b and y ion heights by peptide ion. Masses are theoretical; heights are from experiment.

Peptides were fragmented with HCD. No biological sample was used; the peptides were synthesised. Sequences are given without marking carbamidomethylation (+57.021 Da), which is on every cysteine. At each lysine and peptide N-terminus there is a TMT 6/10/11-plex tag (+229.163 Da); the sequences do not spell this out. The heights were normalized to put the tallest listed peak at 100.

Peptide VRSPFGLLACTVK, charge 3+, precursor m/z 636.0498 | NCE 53
243.174,"25" <b2(2+)>|286.690,"10" <b3(2+)>|329.239,"34" <b1>|335.216,"3" <b4(2+)>|376.276,"100" <y1>
408.750,"11" <b5(2+)>|437.261,"48" <b6(2+)>|475.344,"35" <y2>|485.340,"16" <b2>|493.803,"17" <b7(2+)>
550.345,"11" <b8(2+)>|572.372,"5" <b3>|576.392,"18" <y3>|585.863,"3" <b9(2+)>|716.403,"2" <b11(2+)>
736.422,"6" <y4>|807.460,"4" <y5>|816.493,"5" <b5>|873.514,"25" <b6>|986.598,"8" <b7>
1099.682,"2" <b8>

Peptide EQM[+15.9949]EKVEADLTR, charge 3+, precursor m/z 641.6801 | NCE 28
175.119,"29" <y1>|389.251,"100" <y3>|580.845,"14" <y8(2+)>|767.895,"57" <b9(2+)>

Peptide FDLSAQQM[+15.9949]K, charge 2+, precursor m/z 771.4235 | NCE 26
376.276,"21" <y1>|377.239,"29" <b1>|492.266,"100" <b2>|523.311,"14" <y2>|605.350,"29" <b3>
651.370,"7" <y3>|692.382,"29" <b4>|763.419,"50" <b5>|779.428,"14" <y4>|850.465,"7" <y5>
891.477,"21" <b6>|937.497,"21" <y6>|1019.536,"14" <b7>|1050.582,"36" <y7>|1165.608,"21" <y8>
1166.571,"14" <b8>

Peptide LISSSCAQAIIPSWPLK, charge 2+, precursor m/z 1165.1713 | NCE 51
343.254,"100" <b1>|376.276,"26" <y1>|456.338,"43" <b2>|489.360,"7" <y2>|543.370,"31" <b3>
586.413,"16" <y3>|630.402,"21" <b4>|717.434,"16" <b5>|850.474,"4" <y13(2+)>|877.465,"19" <b6>
948.502,"11" <b7>|1076.561,"10" <b8>|1147.598,"1" <b9>